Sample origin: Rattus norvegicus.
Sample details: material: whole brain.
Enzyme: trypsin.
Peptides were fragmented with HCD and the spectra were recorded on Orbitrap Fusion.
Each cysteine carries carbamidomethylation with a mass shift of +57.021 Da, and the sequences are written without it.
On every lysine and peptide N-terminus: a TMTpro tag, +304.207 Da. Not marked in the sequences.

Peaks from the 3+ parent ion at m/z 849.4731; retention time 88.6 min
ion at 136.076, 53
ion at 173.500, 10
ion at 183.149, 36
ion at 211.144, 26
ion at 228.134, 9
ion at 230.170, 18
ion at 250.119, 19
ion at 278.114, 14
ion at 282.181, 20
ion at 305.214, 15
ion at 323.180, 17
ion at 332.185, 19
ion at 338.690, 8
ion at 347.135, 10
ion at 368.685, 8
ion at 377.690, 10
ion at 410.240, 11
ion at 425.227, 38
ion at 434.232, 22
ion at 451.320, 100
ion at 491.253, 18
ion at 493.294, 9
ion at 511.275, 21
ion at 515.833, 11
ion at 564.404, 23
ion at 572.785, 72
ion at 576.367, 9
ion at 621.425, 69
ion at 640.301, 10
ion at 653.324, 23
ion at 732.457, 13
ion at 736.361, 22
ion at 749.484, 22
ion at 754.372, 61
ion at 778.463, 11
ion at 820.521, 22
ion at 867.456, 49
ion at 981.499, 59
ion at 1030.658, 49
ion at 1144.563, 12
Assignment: STCTINYSTALPLAQGIK (99%)
Chemical formula: C100[13C]14H190N24[15N]4O34S | Precursor error: -3.8 ppm | Explained intensity: 71% | Bond coverage: 12 of 17 | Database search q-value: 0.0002 | Species: Rattus norvegicus | Measured neutral mass: 2545.397 Da | Residues the ladder does not order: S1-T2, S8-L11, P12-L13
Assigned peaks: [(451.320, "y1"), (564.404, "y2"), (621.425, "y3"), (749.484, "y4"), (820.521, "y5"), (1030.658, "y7"), (515.833, "y7 2+"), (493.294, "b2"), (653.324, "b3"), (754.372, "b4"), (867.456, "b5"), (981.499, "b6"), (1144.563, "b7"), (732.457, "y4-NH3"), (736.361, "b4-H2O"), (183.149, "int(LP-CO)"), (211.144, "int(LP)"), (228.134, "int(IN)"), (250.119, "int(NY-CO)"), (278.114, "int(NY)"), (282.181, "int(ALP)"), (410.240, "int(PLAQ)"), (136.076, "Y immonium"), (305.214, "whole tag")]